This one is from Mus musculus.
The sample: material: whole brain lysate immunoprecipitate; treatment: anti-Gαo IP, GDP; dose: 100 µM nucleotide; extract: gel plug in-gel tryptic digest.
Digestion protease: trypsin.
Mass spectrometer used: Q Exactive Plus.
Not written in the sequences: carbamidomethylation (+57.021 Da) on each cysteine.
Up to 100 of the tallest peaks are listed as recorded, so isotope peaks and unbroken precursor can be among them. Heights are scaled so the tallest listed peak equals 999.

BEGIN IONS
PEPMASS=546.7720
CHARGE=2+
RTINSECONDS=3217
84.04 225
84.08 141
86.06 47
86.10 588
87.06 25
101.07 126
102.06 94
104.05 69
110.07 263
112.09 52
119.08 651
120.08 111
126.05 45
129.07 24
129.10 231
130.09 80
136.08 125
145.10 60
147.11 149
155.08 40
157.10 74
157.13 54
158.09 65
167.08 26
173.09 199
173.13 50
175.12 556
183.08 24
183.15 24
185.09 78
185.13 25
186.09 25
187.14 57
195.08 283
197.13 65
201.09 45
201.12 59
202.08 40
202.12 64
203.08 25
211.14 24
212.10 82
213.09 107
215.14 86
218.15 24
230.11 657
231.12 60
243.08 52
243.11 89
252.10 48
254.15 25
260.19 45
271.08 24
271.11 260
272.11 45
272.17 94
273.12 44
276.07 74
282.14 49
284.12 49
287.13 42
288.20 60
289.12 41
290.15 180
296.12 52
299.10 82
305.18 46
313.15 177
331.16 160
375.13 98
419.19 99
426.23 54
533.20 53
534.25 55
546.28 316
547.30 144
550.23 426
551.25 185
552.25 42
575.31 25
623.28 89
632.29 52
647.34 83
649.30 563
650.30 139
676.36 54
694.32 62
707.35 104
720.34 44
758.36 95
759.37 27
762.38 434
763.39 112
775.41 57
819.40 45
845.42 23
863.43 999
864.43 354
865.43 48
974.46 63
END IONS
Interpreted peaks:
ion	m/z
y1	175.12
y2	290.15
y3	419.19
y4	550.23
y5	649.30
y6	762.38
y7	863.43
b2	230.11
b3	331.16
y1-NH3	158.09
y2-NH3	273.12
y4-NH3	533.20
y7-H2O	845.42
y8-NH3	974.46
b2-H2O	212.10
b2-NH3	213.09
b3-H2O	313.15
b4-H2O	426.23
a2	202.12
internal TL-CO	187.14
internal TL-H2O	197.13
internal TL	215.14
internal VM	231.12
imm E-H2O	84.04
imm L/I	86.10
imm Q	101.07
imm E	102.06
imm M	104.05
imm R-NH3	112.09
y5 iso1	650.30
y6 iso1	763.39
y7 iso1	864.43
y7 iso2	865.43
Proposed sequence: TQTLVMEDR
Confidence: 99%
Also possible: none found
PTMs: none; Precursor mass error: +1.2 ppm; Bond coverage: 7 of 8; Protein match: Metabotropic glycine receptor (Gpr158, Q8C419); Protein positions: 920-928